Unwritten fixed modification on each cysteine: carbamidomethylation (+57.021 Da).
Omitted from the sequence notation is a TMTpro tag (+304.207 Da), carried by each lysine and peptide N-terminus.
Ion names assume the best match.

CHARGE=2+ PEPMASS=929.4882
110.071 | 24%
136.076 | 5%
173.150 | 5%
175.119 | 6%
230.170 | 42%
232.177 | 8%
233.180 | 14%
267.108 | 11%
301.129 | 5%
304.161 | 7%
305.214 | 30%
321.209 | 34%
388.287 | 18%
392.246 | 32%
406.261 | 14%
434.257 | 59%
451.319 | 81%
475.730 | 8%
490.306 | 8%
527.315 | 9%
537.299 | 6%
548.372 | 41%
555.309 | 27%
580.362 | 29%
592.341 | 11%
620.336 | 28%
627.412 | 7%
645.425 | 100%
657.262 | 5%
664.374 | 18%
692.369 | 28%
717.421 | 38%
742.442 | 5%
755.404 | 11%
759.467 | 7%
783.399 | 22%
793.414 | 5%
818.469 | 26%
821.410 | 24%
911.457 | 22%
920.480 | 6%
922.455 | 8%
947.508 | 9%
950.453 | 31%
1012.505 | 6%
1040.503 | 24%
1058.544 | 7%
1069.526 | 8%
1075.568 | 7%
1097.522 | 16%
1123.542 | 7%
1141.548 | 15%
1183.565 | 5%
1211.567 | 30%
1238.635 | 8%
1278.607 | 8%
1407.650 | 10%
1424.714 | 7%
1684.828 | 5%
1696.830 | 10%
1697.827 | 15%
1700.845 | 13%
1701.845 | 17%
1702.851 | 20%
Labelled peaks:
- 451.319: y1
- 580.362: y2
- 717.421: y3
- 818.469: y4
- 947.508: y5
- 1075.568: y6
- 1238.635: y7
- 1424.714: y8
- 434.257: b1
- 620.336: b2
- 783.399: b3
- 911.457: b4
- 1040.503: b5
- 1141.548: b6
- 1278.607: b7
- 1407.650: b8
- 1058.544: y6-NH3
- 1123.542: b6-H2O
- 406.261: a1
- 592.341: a2
- 755.404: a3
- 1012.505: a5
- 920.480: prec-H2O++
- 267.108: internal HE
- 110.071: imm. H
- 136.076: imm. Y
- 305.214: cleaved tag
Putative peptide: EWYQETHEK (prob. 99%)
Molecular formula: C72[13C]14H126N16[15N]4O25; Calculated monoisotopic mass: 1856.9554 Da; Precursor error: +3.5 ppm; Intensity explained: 45%; Protein: Microtubule-associated protein 1B (MAP1B, P46821); Residues: 2431-2439; Taxon: Homo sapiens; Order taken from the database: none

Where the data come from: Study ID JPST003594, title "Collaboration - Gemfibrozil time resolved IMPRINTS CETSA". The specimen is from Homo sapiens. Conditions of this sample: strain: PC3; fraction: 7. Digestion of the proteins employed trypsin. Spectra from Q Exactive, fragmentation method HCD.